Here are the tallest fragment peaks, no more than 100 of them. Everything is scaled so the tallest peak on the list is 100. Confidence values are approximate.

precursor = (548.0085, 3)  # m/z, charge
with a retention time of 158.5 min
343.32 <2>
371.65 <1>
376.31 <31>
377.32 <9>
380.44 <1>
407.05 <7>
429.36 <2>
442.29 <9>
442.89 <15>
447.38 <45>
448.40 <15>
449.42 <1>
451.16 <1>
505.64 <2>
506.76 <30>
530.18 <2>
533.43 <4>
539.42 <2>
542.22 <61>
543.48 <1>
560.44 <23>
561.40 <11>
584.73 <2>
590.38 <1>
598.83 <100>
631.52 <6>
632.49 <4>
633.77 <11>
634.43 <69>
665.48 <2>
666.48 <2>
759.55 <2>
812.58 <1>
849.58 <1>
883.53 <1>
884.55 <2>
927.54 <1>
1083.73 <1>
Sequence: [TMT6plex]-IPPQFAQAIAK[TMT6plex] (99%)
Modifications: a TMT 6/10/11-plex tag on the N-terminus and a TMT 6/10/11-plex tag on K11; Calculated monoisotopic mass: 1641.0020 Da; Cleavages seen: 8 of 10; Protein match: Kelch repeat and BTB domain-containing protein 8 (KBTBD8, Q8NFY9); Protein positions: 253-263; Species: Homo sapiens
Annotated peaks: 376.31 y1, 447.38 y2, 560.44 y3, 631.52 y4, 759.55 y5, 343.32 b1, 665.48 b4, 812.58 b5, 883.53 b6, 442.29 b6^2+, 506.76 b7^2+, 598.83 b9^2+, 633.77 b10^2+, 429.36 y2-H2O, 377.32 y1 isotope, 448.40 y2 isotope, 561.40 y3 isotope

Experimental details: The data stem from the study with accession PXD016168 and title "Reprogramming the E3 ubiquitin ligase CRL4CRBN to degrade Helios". Species sampled: Homo sapiens. Sample conditions: run type: fraction series; strain: Jurkat; material: cells; health: T-cell acute lymphoblastic leukemia cell line; time: 4 hours; tmt channels: vehicle (DMSO) x3, ALV1 1 µM, ALV2 1 µM; fraction: 14. Enzyme: trypsin. The peptide ions were fragmented by CID; the mass spectrometer was Orbitrap Fusion Lumos. Expect fragment mass errors of up to 0.5 m/z.